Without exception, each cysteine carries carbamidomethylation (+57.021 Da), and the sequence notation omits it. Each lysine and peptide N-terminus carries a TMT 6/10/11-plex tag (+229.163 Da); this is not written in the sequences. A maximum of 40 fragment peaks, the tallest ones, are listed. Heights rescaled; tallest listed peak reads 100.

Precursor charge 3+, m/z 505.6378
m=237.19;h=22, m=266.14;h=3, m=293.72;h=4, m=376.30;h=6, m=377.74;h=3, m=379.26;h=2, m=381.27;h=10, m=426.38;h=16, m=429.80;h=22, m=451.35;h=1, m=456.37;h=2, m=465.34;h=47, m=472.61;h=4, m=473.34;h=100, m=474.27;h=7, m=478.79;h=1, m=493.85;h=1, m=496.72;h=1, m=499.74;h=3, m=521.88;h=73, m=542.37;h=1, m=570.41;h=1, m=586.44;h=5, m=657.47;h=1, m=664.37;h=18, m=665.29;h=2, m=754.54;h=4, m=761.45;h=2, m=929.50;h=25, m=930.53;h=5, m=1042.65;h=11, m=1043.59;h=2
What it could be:
- TFDAPPALPK (near certain)
Elemental formula: C66[13C]8H117N13[15N]2O18
Calculated mass: 1513.8910 Da
Cleavages seen: 6 of 9
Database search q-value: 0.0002
Residues the ladder does not order: T1-A4
Fragment ions: 237.19 (y2(2+)); 293.72 (y3(2+)); 376.30 (y1); 377.74 (y5(2+)); 381.27 (b5(2+)); 426.38 (y6(2+)); 429.80 (b6(2+)); 465.34 (b7(2+)); 473.34 (y2); 474.27 (y2 13C); 499.74 (parent-18(3+)); 521.88 (b8(2+)); 586.44 (y3); 657.47 (y4); 664.37 (b4); 665.29 (b4 13C); 754.54 (y5); 761.45 (b5); 929.50 (b7); 930.53 (b7 13C); 1042.65 (b8); 1043.59 (b8 13C)

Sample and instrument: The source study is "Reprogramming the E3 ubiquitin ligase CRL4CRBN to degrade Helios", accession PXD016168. Sample organism: Homo sapiens. Experimental condition: run type: fraction series; strain: Jurkat; material: cells; health: T-cell acute lymphoblastic leukemia cell line; time: 4 hours; tmt channels: vehicle (DMSO) x3, ALV1 1 µM, ALV2 1 µM; fraction: 9. The digestion used trypsin. Peptides were fragmented with CID and the spectra were recorded on Orbitrap Fusion Lumos. Low-resolution MS/MS; allow 0.5 m/z on fragment masses.